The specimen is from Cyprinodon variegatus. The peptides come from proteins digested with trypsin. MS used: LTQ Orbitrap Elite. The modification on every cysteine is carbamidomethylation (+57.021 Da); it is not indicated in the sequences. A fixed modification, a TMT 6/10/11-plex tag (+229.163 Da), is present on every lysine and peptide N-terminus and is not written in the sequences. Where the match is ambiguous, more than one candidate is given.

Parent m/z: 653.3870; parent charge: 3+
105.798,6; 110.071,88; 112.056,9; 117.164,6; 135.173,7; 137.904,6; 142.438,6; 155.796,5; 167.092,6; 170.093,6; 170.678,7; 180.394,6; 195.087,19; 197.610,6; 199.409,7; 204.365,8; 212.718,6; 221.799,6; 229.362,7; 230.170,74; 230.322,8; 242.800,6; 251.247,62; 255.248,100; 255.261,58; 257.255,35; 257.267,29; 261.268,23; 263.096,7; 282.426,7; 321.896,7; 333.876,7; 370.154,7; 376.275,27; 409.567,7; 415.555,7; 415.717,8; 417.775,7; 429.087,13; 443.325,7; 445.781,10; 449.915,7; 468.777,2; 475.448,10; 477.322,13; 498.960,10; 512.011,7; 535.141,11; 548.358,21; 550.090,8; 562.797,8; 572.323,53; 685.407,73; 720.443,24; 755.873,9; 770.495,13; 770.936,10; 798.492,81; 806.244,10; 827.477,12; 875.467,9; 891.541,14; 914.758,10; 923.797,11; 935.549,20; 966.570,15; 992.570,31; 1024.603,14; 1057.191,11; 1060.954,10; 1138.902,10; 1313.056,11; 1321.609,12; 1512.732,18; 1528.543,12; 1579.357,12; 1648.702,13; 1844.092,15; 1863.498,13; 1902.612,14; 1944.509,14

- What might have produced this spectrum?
  NLDLLHGFVTAATK (prob. 99%)

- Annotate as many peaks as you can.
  {"immonium H": 110.071, "intact tag": 230.170, "y1": 376.275, "y2": 477.322, "y3": 548.358, "b3": 572.323, "b4": 685.407, "y5": 720.443, "a5": 770.495, "b5": 798.492, "b6": 935.549, "b7": 992.570}

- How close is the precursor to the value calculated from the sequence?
  The m/z calculates to 653.3874, so the error is -0.5 ppm.